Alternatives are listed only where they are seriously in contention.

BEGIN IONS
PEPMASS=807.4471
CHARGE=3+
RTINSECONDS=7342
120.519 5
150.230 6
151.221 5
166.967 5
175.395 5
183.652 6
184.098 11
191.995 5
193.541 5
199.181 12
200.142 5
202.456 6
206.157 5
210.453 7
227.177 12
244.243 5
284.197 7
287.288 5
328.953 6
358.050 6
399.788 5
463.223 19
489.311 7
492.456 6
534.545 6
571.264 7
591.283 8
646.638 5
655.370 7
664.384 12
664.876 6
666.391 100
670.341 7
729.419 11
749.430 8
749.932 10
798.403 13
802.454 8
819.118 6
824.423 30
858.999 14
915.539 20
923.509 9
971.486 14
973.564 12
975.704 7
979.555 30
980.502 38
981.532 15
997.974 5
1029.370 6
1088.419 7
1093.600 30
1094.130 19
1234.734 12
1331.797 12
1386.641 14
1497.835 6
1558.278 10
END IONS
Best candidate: AYK[+100.0160]QLLRPGVTLGVGSSFDALK - 40%
Observed mass: 2419.319 Da
Annotation: 463.223 b(3); 591.283 b(4); 655.370 b(11)-H2O(2+); 664.384 b(11)(2+); 729.419 y(20)(3+); 749.430 b(13)(2+); 749.932 b(13)(2+) M+1; 802.454 y(16)(2+); 824.423 y(8); 858.999 y(17)(2+); 915.539 y(18)(2+); 923.509 y(9); 973.564 b(7); 979.555 y(19)(2+); 980.502 y(10); 1093.600 y(11); 1497.835 b(13)

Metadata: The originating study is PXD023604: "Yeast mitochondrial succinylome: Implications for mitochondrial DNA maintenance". Sample origin: Saccharomyces cerevisiae. The study maps lysine succinylation of proteins in purified mitochondria of Saccharomyces cerevisiae. Mitoplasts from wild type and an LSC1 deletion strain (succinyl-CoA ligase subunit) were analysed in biological triplicates, with anti-succinyllysine enrichment and a protein background aliquot. Experimental condition: material: mitochondria (mitoplasts); genotype: wild type; extract: anti-succinyllysine enrichment. Protease used: trypsin. Instrument = LTQ Orbitrap Elite; fragmentation = HCD.